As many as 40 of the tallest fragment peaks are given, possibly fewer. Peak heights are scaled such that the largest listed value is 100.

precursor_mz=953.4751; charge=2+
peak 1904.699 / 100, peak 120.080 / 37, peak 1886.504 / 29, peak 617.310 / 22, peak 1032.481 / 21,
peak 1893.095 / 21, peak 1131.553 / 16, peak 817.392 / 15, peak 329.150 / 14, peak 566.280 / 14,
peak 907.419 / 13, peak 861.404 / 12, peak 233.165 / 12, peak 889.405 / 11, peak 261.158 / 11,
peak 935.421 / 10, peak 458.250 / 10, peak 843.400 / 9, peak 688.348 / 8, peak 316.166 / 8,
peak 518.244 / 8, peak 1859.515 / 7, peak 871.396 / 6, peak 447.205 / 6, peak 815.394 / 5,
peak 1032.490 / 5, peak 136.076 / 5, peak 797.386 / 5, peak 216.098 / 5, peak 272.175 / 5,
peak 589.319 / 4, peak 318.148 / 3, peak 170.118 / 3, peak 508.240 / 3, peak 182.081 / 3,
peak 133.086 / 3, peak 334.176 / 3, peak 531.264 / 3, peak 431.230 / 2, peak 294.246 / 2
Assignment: W[+15.9949]IMAVAESQVFSVLFY [0.70]; alternatively WIM[+15.9949]AVAESQVFSVLFY [0.30]
Positional isomers that this scan does not fully resolve.
Neutral mass: 1904.936 Da
Peak annotations for the first candidate:
mz,ion
120.080,F immonium
617.310,b5
1032.481,b9
1131.553,b10
817.392,b7
329.150,y2
688.348,b6
316.166,b2
518.244,b4
447.205,b3
136.076,Y immonium
589.319,a5
182.081,y1
334.176,int VFS

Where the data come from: Proteins were digested with trypsin.